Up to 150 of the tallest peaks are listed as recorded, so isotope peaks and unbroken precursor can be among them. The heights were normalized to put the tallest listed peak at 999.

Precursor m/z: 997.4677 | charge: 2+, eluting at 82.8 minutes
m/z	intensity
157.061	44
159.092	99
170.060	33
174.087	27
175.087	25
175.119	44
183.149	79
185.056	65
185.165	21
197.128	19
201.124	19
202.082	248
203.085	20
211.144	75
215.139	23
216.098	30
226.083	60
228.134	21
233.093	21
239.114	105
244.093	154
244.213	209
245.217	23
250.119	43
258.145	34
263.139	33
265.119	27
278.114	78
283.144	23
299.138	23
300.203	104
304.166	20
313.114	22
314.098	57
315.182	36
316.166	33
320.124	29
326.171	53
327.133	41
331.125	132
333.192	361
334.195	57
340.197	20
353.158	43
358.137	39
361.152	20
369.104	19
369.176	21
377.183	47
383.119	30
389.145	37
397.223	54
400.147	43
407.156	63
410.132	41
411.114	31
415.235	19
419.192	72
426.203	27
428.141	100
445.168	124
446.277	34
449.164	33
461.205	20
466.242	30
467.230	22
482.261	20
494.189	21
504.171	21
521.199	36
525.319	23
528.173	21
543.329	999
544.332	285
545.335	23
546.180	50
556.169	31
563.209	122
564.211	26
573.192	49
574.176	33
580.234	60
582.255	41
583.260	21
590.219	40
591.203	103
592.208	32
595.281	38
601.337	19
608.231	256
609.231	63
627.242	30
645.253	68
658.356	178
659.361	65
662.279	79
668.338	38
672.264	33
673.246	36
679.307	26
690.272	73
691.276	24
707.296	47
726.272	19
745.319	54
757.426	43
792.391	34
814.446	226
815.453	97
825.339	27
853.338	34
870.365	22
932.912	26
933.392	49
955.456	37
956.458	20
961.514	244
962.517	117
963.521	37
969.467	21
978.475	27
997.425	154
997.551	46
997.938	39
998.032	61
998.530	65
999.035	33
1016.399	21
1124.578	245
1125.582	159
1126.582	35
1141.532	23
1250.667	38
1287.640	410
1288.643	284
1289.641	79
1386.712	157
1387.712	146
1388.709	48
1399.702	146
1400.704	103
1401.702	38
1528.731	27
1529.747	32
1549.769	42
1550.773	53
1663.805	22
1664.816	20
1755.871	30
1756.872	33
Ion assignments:
333.192,y2 +WK
446.277,y3 +I
543.329,y4 +P
658.356,y5 +D
757.426,y6 +V
814.446,y7 +G
961.514,y8 +F
1124.578,y9 +Y
1287.640,y10 +Y
1386.712,y11 +V
1549.769,y12 +Y
1663.805,y13 +N
202.082,b2 +SN
331.125,b3 +E
445.168,b4 +N
608.231,b5 +Y
707.296,b6 +V
870.365,b7 +Y
315.182,y2-H2O
316.166,y2-NH3
525.319,y4-H2O
185.056,b2-NH3
313.114,b3-H2O
314.098,b3-NH3
428.141,b4-NH3
590.219,b5-H2O
591.203,b5-NH3
690.272,b6-NH3
853.338,b7-NH3
1016.399,b8-NH3
174.087,a2
580.234,a5
679.307,a6
183.149,internal PI-CO
211.144,internal PI
216.098,internal NE-CO
226.083,internal NE-H2O
244.093,internal NE
250.119,internal NY-CO
263.139,internal YV
278.114,internal NY
299.138,internal YY-CO
304.166,internal FGV
326.171,internal DPI
327.133,internal YY
358.137,internal NEN
369.176,internal GVDP
377.183,internal NYV
389.145,internal ENY-H2O
397.223,internal PIW
407.156,internal ENY
419.192,internal FGVD
426.203,internal YVY
467.230,internal YFGV
521.199,internal NENY
159.092,imm W
203.085,b2 M+1
334.195,y2 M+1
544.332,y4 M+1
545.335,y4 M+2
592.208,b5-NH3 M+1
609.231,b5 M+1
659.361,y5 M+1
691.276,b6-NH3 M+1
815.453,y7 M+1
962.517,y8 M+1
963.521,y8 M+2
1125.582,y9 M+1
1126.582,y9 M+2
1288.643,y10 M+1
1289.641,y10 M+2
1387.712,y11 M+1
1388.709,y11 M+2
1550.773,y12 M+1
1664.816,y13 M+1
Peptide call: SNENYVYYFGVDPIWK, probability 99%
PTMs: none | Bond coverage: 13 of 15 | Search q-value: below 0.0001 | Protein match: V-type proton ATPase subunit a (EHI_074020, C4M2Z1) | Residues: 467-482 | Observed mass: 1992.921 Da | Order not shown by the fragments: S1-N2, W15-K16

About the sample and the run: Organism: Entamoeba histolytica HM-1:IMSS. The sample: strain: HM-1:IMSS; material: trophozoites; genotype: empty vector (pEhEx-HA mock); treatment: DSP crosslinking; medium: BIS medium; extract: anti-HA co-immunoprecipitation eluate. The protein sample was treated with trypsin for digestion. MS used: Orbitrap Fusion Lumos.